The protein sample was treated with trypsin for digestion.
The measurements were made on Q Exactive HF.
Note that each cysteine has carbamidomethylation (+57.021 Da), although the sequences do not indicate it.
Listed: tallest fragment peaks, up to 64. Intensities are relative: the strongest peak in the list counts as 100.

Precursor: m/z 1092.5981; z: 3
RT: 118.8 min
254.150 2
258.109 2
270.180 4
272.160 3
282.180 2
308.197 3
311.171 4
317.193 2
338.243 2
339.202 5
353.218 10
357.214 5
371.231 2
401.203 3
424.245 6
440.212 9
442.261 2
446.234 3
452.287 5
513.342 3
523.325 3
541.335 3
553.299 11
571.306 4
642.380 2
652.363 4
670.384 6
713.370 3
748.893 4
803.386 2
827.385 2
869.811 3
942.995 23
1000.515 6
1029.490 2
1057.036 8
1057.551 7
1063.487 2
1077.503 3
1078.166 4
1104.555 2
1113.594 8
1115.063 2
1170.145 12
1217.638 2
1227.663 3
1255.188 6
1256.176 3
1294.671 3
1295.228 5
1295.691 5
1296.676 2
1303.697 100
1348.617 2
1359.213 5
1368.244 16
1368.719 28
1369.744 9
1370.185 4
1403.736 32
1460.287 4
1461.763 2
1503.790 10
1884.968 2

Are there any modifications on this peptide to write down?
No.

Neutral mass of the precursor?
The m/z less the proton mass (1.00728), all multiplied by 3, is 3274.772 Da.

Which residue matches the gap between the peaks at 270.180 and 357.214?
It works out to 87.034, which fits serine (S) (residue mass 87.032).

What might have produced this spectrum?
GLVSLAEPGILLIDTSTVAPELNQRIEEAAR (very strong)

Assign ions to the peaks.
254.150 (SLA-H2O internal), 270.180 (b3), 272.160 (SLA internal), 317.193 (y3), 339.202 (b4-H2O), 357.214 (b4), 371.231 (VSLA internal), 401.203 (SLAE internal), 446.234 (y4), 452.287 (b5-H2O), 513.342 (a6), 523.325 (b6-H2O), 541.335 (b6), 642.380 (a7), 652.363 (b7-H2O), 670.384 (b7), 713.370 (y12++), 748.893 (y13++), 942.995 (y17++), 1000.515 (y18++), 1057.036 (y19++), 1113.594 (y20++), 1170.145 (y21++), 1255.188 (y23++), 1303.697 (y24++), 1359.213 (y25-H2O++), 1368.244 (y25++), 1403.736 (y26++), 1460.287 (y27++), 1503.790 (y28++), 1884.968 (y17)

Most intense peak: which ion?
Peak at m/z 1303.697, assigned y24++: the last 24 residues (PGILLIDTSTVAPELNQRIEEAAR), charge 2+.

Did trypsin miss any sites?
Missed cleavages: 1; C-terminal to R25.